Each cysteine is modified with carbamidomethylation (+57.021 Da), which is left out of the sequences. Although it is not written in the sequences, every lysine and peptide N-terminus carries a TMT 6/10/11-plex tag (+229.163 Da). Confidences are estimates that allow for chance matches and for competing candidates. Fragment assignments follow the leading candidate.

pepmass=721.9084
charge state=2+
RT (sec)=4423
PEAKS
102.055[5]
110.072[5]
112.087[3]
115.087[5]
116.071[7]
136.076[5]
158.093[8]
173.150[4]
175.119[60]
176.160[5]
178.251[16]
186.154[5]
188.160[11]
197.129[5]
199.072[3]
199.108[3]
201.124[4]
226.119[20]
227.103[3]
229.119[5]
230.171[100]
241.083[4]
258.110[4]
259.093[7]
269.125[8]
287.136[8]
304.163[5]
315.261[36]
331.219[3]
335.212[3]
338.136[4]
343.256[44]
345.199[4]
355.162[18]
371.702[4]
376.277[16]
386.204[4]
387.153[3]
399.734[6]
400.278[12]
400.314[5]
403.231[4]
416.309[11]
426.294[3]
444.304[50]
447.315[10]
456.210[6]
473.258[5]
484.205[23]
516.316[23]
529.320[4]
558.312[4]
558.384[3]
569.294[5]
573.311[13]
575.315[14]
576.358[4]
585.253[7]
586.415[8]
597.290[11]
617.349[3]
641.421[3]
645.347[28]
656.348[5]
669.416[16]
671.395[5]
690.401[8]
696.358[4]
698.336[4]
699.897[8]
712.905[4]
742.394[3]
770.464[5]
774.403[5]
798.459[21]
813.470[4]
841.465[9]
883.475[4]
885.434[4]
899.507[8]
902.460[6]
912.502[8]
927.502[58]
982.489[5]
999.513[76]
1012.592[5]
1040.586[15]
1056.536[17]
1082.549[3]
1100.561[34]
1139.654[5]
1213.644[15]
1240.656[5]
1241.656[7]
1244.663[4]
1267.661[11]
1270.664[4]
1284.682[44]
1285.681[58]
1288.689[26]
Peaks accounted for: {"175.119": "y1 +R", "304.163": "y2 +E", "403.231": "y3 +V", "516.316": "y4 +I", "774.403": "y6 +EE", "902.460": "y7 +Q", "999.513": "y8 +P", "1100.561": "y9 +T", "343.256": "b1 +L", "444.304": "b2 +T", "669.416": "b4 +PQ", "798.459": "b5 +E", "927.502": "b6 +E", "1040.586": "b7 +I", "1139.654": "b8 +V", "158.093": "y1-NH3", "287.136": "y2-NH3", "386.204": "y3-NH3", "885.434": "y7-NH3", "982.489": "y8-NH3", "1082.549": "y9-H2O", "426.294": "b2-H2O", "315.261": "a1", "416.309": "a2", "641.421": "a4", "770.464": "a5", "899.507": "a6", "1012.592": "a7", "712.905": "parent-H2O++", "199.108": "TP internal", "201.124": "VE-CO internal", "226.119": "PQ internal", "229.119": "VE internal", "241.083": "EE-H2O internal", "258.110": "QE internal", "259.093": "EE internal", "355.162": "PQE internal", "387.153": "QEE internal", "456.210": "TPQE internal", "484.205": "PQEE internal", "597.290": "PQEEI internal", "696.358": "PQEEIV internal", "102.055": "immonium E", "112.087": "immonium R-NH3", "230.171": "cleaved tag"}
Ranked matches:
* LTPQEEIVER (confidence 99%)
Formula: C60[13C]4H108N15[15N]O21
Matched intensity: 60%
Bonds covered: 9 of 9
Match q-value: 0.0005
Neutral mass: 1441.802 Da
Order not fixed by the main ion series: none

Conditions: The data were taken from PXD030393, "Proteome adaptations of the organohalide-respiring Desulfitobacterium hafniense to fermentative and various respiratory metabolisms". The sample was taken from Desulfitobacterium hafniense DCB-2. Sample conditions: strain: DCB-2; material: cells; extract: OFF-Gel peptide fraction; fraction: 01. For digestion, trypsin was used. Instrument: Orbitrap Fusion Lumos (fragmentation by HCD).